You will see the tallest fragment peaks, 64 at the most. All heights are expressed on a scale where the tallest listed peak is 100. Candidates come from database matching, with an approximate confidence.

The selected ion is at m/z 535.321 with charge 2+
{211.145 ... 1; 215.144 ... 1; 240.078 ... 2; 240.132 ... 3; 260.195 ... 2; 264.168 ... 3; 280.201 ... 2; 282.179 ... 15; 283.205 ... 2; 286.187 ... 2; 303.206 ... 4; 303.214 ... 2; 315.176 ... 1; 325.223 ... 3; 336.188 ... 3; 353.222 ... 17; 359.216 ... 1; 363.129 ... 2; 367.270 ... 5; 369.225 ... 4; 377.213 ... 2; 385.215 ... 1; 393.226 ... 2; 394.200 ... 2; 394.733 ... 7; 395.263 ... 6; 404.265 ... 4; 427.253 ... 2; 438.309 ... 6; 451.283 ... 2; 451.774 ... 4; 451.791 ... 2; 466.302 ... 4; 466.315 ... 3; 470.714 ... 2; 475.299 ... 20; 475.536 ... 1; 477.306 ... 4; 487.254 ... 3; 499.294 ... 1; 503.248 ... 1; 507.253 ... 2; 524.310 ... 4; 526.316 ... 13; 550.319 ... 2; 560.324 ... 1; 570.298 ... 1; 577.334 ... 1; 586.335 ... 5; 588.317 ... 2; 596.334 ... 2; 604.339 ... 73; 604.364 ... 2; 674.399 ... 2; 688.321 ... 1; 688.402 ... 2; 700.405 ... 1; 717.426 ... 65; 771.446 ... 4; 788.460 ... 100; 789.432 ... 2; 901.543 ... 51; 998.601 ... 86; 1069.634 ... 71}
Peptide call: APLAIEATKR
ID confidence: 99%
Chemical formula: C47H84N14O14
Bond coverage: 8 of 9
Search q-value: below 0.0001
From protein: Enoyl-CoA hydratase/isomerase (CCNA_03180, A0A0H3CBM9)
Position in protein: 195-204
Observed mass: 1068.627 Da
Residues whose order the peaks leave open: K9-R10
Annotation: y2 +KR at 303.214 | y3 +T at 404.265 | y4 +A at 475.299 | y5 +E at 604.339 | y6 +I at 717.426 | y6++ at 359.216 | y7 +A at 788.460 | y7++ at 394.733 | y8 +L at 901.543 | y8++ at 451.283 | y9 +P at 998.601 | b3 +APL at 282.179 | b4 +A at 353.222 | b5 +I at 466.302 | y2-NH3 at 286.187 | y5-H2O at 586.335 | y6-NH3 at 700.405 | y7-NH3 at 771.446 | b3-H2O at 264.168 | b6-H2O at 577.334 | a4 at 325.223 | a5 at 438.309 | precursor-H2O++ at 526.316 | precursor at 1069.634 | int PL at 211.145 | int PLAI at 395.263 | int LAIE at 427.253 | int PLAIE at 524.310

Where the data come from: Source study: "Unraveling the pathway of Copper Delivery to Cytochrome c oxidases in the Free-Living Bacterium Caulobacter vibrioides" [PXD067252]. Source species: Caulobacter vibrioides NA1000. Conditions of this sample: strain: NA1000; material: whole cells. enzyme=trypsin. Spectra were acquired on timsTOF Pro.